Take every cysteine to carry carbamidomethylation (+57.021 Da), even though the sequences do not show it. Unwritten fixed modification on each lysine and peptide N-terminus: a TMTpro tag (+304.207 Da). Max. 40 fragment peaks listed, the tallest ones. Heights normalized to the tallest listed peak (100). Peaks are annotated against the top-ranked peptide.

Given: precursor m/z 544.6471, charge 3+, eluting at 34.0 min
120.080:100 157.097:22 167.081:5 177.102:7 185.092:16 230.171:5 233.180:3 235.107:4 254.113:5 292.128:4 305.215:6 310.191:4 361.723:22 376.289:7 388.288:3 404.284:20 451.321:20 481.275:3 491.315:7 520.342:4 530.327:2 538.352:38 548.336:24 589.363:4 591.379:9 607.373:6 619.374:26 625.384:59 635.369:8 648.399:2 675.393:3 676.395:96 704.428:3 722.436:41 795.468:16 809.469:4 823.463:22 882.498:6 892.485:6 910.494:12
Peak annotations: 120.080 imm(F) | 157.097 int SP-CO | 167.081 int SP-H2O | 185.092 int SP | 235.107 int FS | 292.128 int GFS | 305.215 cleaved tag | 361.723 y4^2 | 376.289 a1 | 404.284 b1 | 451.321 y1 | 491.315 b2 | 520.342 a3 | 530.327 b3-H2O | 538.352 y2 | 548.336 b3 | 591.379 a4 | 607.373 y3-H2O | 619.374 b4 | 625.384 y3 | 648.399 a5 | 676.395 b5 | 704.428 y4-H2O | 722.436 y4 | 795.468 a6 | 809.469 y5 | 823.463 b6 | 882.498 a7 | 892.485 b7-H2O | 910.494 b7
Suggested sequence: VSGAGFSPSSK (almost certain, 99%)
Monoisotopic mass: 1630.9176 Da | Precursor mass error: +1.2 ppm | Bond coverage: 10 of 10 | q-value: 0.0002 | Species: Homo sapiens | Measured neutral mass: 1630.919 Da

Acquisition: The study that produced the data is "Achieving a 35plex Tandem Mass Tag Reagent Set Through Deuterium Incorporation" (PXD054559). Sample origin: Homo sapiens. Sample details: material: cells. Protein cleavage by trypsin. How were the ions fragmented? By HCD.